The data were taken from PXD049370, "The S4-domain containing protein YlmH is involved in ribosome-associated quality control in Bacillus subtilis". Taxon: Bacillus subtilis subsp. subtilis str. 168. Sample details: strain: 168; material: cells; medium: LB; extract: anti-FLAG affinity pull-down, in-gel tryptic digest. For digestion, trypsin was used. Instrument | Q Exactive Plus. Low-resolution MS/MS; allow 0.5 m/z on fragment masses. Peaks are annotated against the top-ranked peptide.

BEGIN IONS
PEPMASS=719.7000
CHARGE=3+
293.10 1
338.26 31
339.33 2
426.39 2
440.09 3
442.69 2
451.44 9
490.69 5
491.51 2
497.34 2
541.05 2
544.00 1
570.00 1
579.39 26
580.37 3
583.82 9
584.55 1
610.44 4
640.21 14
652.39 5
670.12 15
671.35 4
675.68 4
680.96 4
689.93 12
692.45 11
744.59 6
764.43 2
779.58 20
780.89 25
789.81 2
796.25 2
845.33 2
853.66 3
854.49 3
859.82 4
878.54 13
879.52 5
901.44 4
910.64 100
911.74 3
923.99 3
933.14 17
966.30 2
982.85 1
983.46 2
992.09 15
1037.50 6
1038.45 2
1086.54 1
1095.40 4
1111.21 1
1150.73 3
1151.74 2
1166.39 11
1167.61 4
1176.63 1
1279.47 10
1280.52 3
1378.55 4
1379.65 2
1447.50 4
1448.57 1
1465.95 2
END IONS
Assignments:
m/z 338.26: y2
m/z 451.44: y3
m/z 579.39: y4
m/z 692.45: y5
m/z 779.58: y6
m/z 878.54: y7
m/z 744.59: y13(2+)
m/z 859.82: y15(2+)
m/z 933.14: y16(2+)
m/z 670.12: b5
m/z 1095.40: b9
m/z 1166.39: b10
m/z 583.82: b10(2+)
m/z 1279.47: b11
m/z 640.21: b11(2+)
m/z 1378.55: b12
m/z 689.93: b12(2+)
m/z 910.64: b16(2+)
m/z 992.09: b17(2+)
m/z 923.99: y16-H2O(2+)
m/z 652.39: b5-H2O
m/z 680.96: b12-H2O(2+)
m/z 780.89: b14-H2O(2+)
m/z 901.44: b16-H2O(2+)
m/z 580.37: y4 13C
m/z 879.52: y7 13C
m/z 1280.52: b11 13C
m/z 1379.65: b12 13C
Proposed peptide: YEFTEPQAEAIVSLQLYR (0.99)
Cleavages seen: 12 of 17; Protein's organism: Bacillus subtilis; Precursor neutral mass: 2156.078 Da; Stretches of unproven order: Y1-E2, T4-E5, P6-E9